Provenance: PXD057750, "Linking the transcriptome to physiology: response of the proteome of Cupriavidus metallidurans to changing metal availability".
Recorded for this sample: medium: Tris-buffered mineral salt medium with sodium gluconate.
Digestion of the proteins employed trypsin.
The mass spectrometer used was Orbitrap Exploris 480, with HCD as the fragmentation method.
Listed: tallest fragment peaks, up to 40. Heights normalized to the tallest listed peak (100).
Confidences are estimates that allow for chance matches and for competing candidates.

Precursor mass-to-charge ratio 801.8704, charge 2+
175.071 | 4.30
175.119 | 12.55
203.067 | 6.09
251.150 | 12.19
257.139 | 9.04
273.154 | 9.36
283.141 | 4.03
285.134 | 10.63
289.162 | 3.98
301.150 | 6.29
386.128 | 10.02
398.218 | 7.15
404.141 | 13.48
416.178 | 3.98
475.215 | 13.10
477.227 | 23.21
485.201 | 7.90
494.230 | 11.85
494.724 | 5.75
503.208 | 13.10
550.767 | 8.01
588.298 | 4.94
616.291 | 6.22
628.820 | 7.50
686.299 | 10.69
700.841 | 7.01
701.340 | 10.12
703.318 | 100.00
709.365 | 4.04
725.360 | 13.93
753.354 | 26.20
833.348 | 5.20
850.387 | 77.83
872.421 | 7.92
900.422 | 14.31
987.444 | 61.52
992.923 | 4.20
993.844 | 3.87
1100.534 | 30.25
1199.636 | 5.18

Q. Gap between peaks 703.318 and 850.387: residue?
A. Measured gap 147.069 versus residue mass 147.068: a match to phenylalanine (F).

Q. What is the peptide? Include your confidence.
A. SDSGGVLHFPEGMNR [very strong, 99%]

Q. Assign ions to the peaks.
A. y(6) (703.32), y(7) (850.39), y(8) (987.44), y(9) (1100.53), b(8) (753.35), y(4) (477.23), b(9) (900.42), a(8) (725.36), b(5) (404.14), a(6) (475.22), b(6) (503.21), y(1) (175.12), int LH (251.15), y(8)++ (494.23), y(6)-NH3 (686.30), int HF (285.13), y(13)++ isotope (701.34), b(5)-H2O (386.13), int HF-CO (257.14), y(9)++ (550.77), a(9) (872.42), b(6)-H2O (485.20), y(11)++ (628.82), int LHF (398.22), y(13)++ (700.84), int SGGV (301.15), b(7) (616.29), b(2) (203.07), a(7) (588.30), a(2) (175.07), y(2) (289.16)

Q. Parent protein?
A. Glutamate dehydrogenase (gdhA, Q1LD03), residues 276 to 290.

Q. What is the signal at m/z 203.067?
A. Ion: b(2). m/z: 203.067. Corresponds to the first 2 residues (SD), charge 1+.

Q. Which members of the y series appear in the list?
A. y1, y2, y4, y6, y7, y8, y9, y11 and y13.

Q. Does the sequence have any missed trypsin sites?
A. No missed cleavages.